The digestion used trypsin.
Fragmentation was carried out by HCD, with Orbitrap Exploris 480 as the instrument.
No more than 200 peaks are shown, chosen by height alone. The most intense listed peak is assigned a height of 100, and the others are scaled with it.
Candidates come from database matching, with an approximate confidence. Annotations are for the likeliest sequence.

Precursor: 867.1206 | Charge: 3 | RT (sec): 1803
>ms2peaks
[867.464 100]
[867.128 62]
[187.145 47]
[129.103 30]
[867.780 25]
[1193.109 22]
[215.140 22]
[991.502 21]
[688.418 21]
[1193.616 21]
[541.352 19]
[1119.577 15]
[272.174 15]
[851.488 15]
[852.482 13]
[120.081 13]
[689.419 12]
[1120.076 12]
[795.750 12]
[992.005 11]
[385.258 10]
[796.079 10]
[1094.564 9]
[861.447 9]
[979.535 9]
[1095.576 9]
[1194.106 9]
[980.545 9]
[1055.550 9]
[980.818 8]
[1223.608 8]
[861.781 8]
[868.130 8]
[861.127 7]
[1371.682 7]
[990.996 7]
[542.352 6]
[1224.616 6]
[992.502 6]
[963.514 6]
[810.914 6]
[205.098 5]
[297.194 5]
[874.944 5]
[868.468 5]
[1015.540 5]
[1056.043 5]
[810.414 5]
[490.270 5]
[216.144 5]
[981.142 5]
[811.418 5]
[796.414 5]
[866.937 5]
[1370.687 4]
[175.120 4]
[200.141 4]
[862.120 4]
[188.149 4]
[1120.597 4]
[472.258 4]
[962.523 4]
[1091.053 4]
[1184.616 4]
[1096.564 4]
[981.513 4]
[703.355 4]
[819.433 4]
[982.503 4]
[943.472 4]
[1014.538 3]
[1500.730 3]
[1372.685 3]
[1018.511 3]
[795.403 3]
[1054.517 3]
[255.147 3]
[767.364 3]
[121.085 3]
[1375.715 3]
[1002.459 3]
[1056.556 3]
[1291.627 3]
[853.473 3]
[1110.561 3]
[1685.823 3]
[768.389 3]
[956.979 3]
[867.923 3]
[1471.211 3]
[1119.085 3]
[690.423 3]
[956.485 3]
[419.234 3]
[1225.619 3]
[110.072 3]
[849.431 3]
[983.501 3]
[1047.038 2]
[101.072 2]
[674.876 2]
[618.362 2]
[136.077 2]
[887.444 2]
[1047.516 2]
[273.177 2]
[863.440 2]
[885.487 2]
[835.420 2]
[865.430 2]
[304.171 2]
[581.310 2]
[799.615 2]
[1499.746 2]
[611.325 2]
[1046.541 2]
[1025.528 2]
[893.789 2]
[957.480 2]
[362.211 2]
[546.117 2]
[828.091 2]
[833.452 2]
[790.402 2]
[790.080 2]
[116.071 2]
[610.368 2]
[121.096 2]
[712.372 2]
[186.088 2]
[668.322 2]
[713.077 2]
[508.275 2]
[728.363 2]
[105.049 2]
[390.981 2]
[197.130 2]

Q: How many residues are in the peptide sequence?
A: 23 residues.

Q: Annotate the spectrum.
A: 175.120 y1 +R, 272.174 y2 +P, 385.258 y3 +I, 541.352 y5 +GV, 688.418 y6 +F, 851.488 y7 +Y, 979.535 y8 +Q, 1094.564 y9 +D, 1223.608 y10 +E, 1370.687 y11 +F, 1499.746 y12 +E, 1685.823 y14 +GQ(deam), 991.502 y17(2+) +PAK, 1055.550 y18(2+) +K, 1091.053 y19(2+) +A, 1119.577 y20(2+) +G, 1193.109 y21(2+) +F, 215.140 b2 +TL, 362.211 b3 +F, 419.234 b4 +G, 490.270 b5 +A, 618.362 b6 +K, 810.914 b15(2+), 874.944 b16(2+) +Q, 956.485 b17(2+) +Y, 255.147 y2-NH3, 962.523 y8-NH3, 982.503 y17-H2O(2+), 1046.541 y18-H2O(2+), 1110.561 y20-H2O(2+), 1184.616 y21-NH3(2+), 197.130 b2-H2O, 472.258 b5-H2O, 187.145 a2, 861.127 p-H2O(3+), 861.447 p-NH3(3+), 200.141 internal AK, 205.098 internal FG, 297.194 internal AKP, 304.171 internal FGV, 101.072 Q immonium, 120.081 F immonium, 136.077 Y immonium, 121.085 F immonium 13C, 188.149 a2 13C, 216.144 b2 13C, 273.177 y2 13C, 542.352 y5 13C, 689.419 y6 13C, 690.423 y6 13C2, 811.418 b15(2+) 13C, 861.781 p-NH3(3+) 13C, 862.120 p-NH3(3+) 13C2, 956.979 b17(2+) 13C, 957.480 b17(2+) 13C2, 980.545 y8 13C, 992.005 y17(2+) 13C, 992.502 y17(2+) 13C2, 1047.038 y18-H2O(2+) 13C, 1056.043 y18(2+) 13C, 1095.576 y9 13C, 1120.076 y20(2+) 13C, 1193.616 y21(2+) 13C, 1224.616 y10 13C, 1225.619 y10 13C2, 1371.682 y11 13C, 1372.685 y11 13C2

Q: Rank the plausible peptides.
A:
1. TLFGAKPAKGQ(deam)EFEDQYFGVIPR (90%)